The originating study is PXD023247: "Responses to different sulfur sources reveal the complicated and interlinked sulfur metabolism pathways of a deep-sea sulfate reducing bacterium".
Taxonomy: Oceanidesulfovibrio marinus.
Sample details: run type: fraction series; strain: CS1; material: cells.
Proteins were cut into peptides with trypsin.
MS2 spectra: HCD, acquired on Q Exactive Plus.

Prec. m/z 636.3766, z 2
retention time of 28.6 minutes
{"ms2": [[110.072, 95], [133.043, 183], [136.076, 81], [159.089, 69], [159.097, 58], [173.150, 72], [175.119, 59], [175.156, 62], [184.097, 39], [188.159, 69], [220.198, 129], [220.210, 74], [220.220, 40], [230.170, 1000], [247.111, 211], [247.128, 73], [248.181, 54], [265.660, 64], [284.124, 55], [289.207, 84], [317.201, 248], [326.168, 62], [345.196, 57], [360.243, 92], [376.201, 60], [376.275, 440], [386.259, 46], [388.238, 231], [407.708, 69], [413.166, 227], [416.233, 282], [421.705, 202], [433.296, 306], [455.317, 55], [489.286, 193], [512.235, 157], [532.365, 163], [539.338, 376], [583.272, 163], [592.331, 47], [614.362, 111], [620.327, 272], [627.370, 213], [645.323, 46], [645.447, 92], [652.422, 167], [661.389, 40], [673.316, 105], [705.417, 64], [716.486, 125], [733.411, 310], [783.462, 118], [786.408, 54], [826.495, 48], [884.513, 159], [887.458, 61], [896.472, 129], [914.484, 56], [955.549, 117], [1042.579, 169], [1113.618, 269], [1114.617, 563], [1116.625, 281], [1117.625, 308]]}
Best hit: (tmt)-SATMIYK(tmt) (confidence 0.99)
PTMs: a TMT 6/10/11-plex tag on the N-terminus and a TMT 6/10/11-plex tag on K7
Formula: C52[13C]8H100N10[15N]2O15S
Theoretical neutral mass: 1270.7361 Da
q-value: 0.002
From protein: inorganic diphosphatase (DQK91_20870, A0A6M4XCM7)
Residues the ladder does not order: none
Ion assignments:
y1: 376.275
y2: 539.338
y3: 652.422
y4: 783.462
y5: 884.513
y6: 955.549
b1: 317.201
b2: 388.238
b3: 489.286
b4: 620.327
b5: 733.411
b6: 896.472
a1: 289.207
a2: 360.243
a4: 592.331
a5: 705.417
parent-H2O^2: 627.370
immonium Y: 136.076
whole tag: 230.170